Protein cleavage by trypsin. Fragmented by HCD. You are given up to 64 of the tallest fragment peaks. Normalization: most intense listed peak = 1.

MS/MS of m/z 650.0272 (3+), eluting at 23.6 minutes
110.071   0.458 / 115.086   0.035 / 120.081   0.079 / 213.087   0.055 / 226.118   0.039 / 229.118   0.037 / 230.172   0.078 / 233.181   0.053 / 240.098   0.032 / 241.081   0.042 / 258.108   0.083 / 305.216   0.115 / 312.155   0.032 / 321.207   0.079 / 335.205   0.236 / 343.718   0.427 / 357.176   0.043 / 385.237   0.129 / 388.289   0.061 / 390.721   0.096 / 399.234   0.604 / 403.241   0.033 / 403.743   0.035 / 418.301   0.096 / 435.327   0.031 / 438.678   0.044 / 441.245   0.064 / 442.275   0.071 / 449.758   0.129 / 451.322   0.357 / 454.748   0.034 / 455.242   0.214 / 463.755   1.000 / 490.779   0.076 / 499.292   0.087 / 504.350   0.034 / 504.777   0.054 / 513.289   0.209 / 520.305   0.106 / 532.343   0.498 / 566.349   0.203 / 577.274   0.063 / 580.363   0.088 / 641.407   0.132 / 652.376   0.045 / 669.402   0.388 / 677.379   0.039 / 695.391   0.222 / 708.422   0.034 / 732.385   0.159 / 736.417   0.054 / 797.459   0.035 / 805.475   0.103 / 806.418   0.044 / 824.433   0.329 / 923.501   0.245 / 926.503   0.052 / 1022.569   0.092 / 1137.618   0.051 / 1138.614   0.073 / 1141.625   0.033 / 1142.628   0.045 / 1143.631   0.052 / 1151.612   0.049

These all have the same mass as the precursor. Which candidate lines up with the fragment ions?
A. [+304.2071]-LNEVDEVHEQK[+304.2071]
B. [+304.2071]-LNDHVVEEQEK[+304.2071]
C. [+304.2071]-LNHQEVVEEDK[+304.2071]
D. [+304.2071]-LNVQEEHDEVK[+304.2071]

Final answer: C, [+304.2071]-LNHQEVVEEDK[+304.2071]. Matched b and y ions: 4 for A, 5 for B, 16 for C and 3 for D.

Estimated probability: 99%
Interpreted peaks:
H immonium	110.07
EV internal	229.12
QE-H2O internal	240.10
QE internal	258.11
tag ion	305.22
b3(2+)	335.21
QEV internal	357.18
b4-NH3(2+)	390.72
b4(2+)	399.23
b1	418.30
y1	451.32
b5-H2O(2+)	454.75
b5-NH3(2+)	455.24
b5(2+)	463.76
a2	504.35
b6-NH3(2+)	504.78
b6(2+)	513.29
b2	532.34
y2	566.35
a3	641.41
b3-NH3	652.38
b3	669.40
y3-H2O	677.38
y3	695.39
b4	797.46
y4-H2O	806.42
y4	824.43
y5	923.50
b5	926.50
y6	1022.57
y7	1151.61